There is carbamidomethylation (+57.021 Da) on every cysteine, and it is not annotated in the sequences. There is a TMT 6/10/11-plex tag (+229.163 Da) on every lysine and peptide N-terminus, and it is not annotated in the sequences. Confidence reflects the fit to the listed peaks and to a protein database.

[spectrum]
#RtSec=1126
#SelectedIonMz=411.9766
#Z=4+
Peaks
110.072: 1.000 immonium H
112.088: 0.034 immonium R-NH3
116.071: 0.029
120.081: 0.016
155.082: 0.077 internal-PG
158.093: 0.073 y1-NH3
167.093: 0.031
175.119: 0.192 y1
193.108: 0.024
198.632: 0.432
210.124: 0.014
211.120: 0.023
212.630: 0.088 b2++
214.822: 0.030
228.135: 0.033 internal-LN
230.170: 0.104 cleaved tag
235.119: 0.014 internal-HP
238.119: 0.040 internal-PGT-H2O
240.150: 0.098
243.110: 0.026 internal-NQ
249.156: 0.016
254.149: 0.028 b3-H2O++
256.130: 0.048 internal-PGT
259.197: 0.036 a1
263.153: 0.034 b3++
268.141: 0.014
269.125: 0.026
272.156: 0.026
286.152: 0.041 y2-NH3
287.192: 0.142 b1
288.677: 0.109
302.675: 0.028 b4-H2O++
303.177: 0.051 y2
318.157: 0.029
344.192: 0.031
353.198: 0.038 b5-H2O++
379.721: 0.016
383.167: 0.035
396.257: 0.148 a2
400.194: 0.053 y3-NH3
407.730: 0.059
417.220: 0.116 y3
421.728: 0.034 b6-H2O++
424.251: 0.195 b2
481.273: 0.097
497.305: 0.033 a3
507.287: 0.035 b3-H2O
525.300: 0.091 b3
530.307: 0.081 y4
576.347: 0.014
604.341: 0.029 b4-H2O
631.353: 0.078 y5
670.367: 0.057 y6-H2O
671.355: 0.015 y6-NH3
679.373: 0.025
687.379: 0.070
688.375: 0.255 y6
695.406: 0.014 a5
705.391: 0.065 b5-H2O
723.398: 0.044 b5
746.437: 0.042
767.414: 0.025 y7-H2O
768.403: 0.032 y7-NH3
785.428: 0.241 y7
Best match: GHTPTHPGTLNQR
How sure: confident
Mods: only the fixed ones | Elemental formula: C67[13C]4H114N23[15N]O21 | Matched intensity: 74% | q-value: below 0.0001 | Protein: Basement membrane-specific heparan sulfate proteoglycan core protein (Hspg2, Q05793) | Observed mass: 1643.877 Da | Order not fixed by the main ion series: P4-T5

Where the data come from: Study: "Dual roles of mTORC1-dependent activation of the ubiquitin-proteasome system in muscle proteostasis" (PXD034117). The specimen is from Mus musculus. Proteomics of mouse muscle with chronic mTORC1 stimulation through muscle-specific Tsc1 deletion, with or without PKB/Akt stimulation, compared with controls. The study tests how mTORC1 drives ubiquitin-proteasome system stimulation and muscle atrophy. Conditions of this sample: material: skeletal muscle. Proteins were digested with trypsin. Spectra were acquired on Q Exactive HF.